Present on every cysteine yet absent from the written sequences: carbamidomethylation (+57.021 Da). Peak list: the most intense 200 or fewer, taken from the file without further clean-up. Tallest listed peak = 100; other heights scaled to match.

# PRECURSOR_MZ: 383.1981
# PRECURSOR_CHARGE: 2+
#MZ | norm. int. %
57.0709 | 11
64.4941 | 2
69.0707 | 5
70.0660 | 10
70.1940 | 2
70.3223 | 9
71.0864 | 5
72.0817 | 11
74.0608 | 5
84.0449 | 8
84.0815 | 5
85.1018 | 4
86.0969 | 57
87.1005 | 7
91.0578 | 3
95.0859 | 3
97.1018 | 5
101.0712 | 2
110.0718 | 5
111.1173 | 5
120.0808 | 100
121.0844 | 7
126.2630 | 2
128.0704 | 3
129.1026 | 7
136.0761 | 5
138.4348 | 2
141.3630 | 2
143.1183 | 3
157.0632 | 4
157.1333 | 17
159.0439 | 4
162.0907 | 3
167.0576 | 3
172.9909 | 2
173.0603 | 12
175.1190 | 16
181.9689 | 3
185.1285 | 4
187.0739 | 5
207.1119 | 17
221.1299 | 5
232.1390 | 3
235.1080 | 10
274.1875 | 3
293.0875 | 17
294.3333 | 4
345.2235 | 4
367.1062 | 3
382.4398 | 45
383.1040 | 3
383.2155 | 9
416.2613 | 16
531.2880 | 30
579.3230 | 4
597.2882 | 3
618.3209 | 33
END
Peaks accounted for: imm(V) 72.0817, imm(F) 120.0808, imm(F) iso1 121.0844, y1 175.1190, a2 207.1119, b2 235.1080, y2 274.1875, y3 345.2235, y4 416.2613, y5 531.2880, y6 618.3209
Sequences that fit:
1. FSDAAVR [98%]
Calculated monoisotopic mass: 764.3817 Da
Mass error: -0.1 ppm

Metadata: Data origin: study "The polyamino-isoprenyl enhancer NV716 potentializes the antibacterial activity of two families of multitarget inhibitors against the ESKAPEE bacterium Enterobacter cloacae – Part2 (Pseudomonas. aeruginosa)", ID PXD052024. Sample origin: Pseudomonas aeruginosa BWHPSA046. Sample details: strain: PAO1; material: total cell lysate; extract: streptavidin enrichment of desthiobiotin-clicked proteins. Digestion enzyme: trypsin. Spectra were acquired on Q Exactive Plus. Note that fragments of known charge are reported as if singly charged.